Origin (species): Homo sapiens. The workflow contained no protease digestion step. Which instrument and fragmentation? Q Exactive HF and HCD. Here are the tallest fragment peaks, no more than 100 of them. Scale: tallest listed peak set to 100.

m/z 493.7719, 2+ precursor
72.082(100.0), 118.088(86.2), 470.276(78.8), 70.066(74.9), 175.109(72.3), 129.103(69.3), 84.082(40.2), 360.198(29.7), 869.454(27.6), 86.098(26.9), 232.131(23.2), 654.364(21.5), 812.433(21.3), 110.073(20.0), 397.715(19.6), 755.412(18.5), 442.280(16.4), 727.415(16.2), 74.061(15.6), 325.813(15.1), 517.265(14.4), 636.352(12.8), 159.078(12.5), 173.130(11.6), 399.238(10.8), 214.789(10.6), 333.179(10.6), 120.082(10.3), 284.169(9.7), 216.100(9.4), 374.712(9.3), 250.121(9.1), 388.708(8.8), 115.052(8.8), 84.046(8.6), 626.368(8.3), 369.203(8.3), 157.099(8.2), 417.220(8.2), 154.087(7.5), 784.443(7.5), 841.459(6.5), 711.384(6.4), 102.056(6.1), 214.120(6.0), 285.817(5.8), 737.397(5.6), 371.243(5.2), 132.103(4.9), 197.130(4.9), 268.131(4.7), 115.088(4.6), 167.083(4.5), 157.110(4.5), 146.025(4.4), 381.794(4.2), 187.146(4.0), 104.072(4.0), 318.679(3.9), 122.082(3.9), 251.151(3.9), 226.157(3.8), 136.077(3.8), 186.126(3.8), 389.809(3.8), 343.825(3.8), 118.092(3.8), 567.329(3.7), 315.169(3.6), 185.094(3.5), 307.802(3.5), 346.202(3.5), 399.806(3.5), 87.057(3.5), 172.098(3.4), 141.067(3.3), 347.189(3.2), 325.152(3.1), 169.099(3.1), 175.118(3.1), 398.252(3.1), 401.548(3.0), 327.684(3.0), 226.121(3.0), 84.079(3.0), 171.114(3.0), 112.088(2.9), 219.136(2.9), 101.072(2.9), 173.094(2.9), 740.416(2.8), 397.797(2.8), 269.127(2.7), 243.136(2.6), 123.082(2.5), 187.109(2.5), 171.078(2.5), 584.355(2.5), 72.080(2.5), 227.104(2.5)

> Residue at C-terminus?
Valine (V).

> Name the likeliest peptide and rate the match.
KNNLPSTNV
Estimated confidence: 0.99
Competing matches: nothing close

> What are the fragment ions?
immonium P = 70.066, immonium V = 72.080, immonium T = 74.061, immonium K-NH3 = 84.082, immonium L/I = 86.098, immonium N = 87.057, y1 = 118.088, y2-H2O = 214.120, b2-NH3 = 226.121, y2 = 232.131, b5 2+ = 284.169, y3-H2O = 315.169, b6-H2O 2+ = 318.679, b6 2+ = 327.684, y3 = 333.179, b7-H2O 2+ = 369.203, a4 = 442.280, b4 = 470.276, y5 = 517.265, b5 = 567.329, a6 = 626.368, b6-H2O = 636.352, b6 = 654.364, a7 = 727.415, b7-H2O = 737.397, b7 = 755.412, a8 = 841.459, b8 = 869.454

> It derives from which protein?
Unconventional myosin-Ia (MYO1A, Q9UBC5), residues 792 to 800.